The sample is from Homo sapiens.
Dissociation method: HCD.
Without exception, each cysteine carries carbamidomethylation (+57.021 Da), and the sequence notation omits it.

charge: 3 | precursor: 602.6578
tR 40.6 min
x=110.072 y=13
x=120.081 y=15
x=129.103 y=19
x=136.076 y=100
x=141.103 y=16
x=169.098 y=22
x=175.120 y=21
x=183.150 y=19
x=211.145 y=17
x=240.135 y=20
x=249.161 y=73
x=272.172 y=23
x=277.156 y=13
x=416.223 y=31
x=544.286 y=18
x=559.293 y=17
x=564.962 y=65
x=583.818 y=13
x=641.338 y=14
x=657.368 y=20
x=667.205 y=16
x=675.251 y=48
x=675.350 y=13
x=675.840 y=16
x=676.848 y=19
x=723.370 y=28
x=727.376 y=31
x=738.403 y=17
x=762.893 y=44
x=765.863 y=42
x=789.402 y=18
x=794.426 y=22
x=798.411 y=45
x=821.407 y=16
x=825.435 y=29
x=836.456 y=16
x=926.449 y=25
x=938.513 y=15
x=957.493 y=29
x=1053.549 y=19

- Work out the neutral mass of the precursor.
  A neutral mass of 1804.952 Da follows from (m/z − 1.00728) × 3.

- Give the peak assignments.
  y1 at 175.120, y6 at 738.403, y7 at 825.435, y8 at 938.513, y9 at 1053.549, y10(2+) at 583.818, y11(2+) at 641.338, y12(2+) at 676.848, y13(2+) at 727.376, y14(2+) at 762.893, y15(2+) at 798.411, y16(3+) at 564.962, b2 at 211.145, y15-H2O(2+) at 789.402, a2 at 183.150, int PAA at 240.135, immonium H at 110.072

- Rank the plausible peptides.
  LPAATADLDLSHNALQR - 99%